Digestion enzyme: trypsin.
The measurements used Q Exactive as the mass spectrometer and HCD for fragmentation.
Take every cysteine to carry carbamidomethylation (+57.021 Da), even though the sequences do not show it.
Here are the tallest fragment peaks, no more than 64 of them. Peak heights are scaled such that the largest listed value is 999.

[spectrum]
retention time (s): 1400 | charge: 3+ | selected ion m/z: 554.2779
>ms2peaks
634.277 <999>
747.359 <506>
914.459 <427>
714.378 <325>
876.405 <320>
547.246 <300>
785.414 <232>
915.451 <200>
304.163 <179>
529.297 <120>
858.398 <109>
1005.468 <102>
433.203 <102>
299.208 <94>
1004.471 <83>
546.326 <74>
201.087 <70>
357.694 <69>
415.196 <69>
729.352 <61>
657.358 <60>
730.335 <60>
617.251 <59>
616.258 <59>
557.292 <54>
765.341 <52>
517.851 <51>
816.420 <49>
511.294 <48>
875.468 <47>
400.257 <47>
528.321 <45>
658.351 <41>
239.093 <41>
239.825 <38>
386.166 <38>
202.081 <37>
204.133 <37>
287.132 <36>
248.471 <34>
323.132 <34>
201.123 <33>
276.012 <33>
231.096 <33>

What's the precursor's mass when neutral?
1659.812 Da, from (m/z − 1.00728) × 3.

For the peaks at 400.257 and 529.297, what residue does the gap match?
The residue mass of glutamate (E) is 129.043, which matches the gap of 129.040.

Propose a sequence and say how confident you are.
* KAVTEQGAELSNEER | 99%

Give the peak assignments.
201.087 internal-AE, 201.123 internal-VT, 202.081 internal-SN, 231.096 internal-TE, 287.132 y2-NH3, 299.208 b3, 304.163 y2, 357.694 b7 2+, 386.166 internal-EQGA, 400.257 b4, 415.196 y3-H2O, 433.203 y3, 511.294 b5-H2O, 529.297 b5, 547.246 y4, 617.251 y5-NH3, 634.277 y5, 657.358 b6, 714.378 b7, 729.352 y6-H2O, 730.335 y6-NH3, 747.359 y6, 785.414 b8, 858.398 y7-H2O, 876.405 y7, 914.459 b9, 1004.471 y9, 1005.468 y9 isotope

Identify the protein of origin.
14-3-3 protein theta (YWHAQ, P27348), residues 27 to 41.

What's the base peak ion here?
That's y5 at m/z 634.277, in other words the last 5 residues (SNEER), charge 1+.

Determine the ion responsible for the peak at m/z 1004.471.
m/z 1004.471 is identified as y9, representing the last 9 residues (GAELSNEER), charge 1+.

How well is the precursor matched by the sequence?
Calculated m/z: 554.2761; error: +3.3 ppm.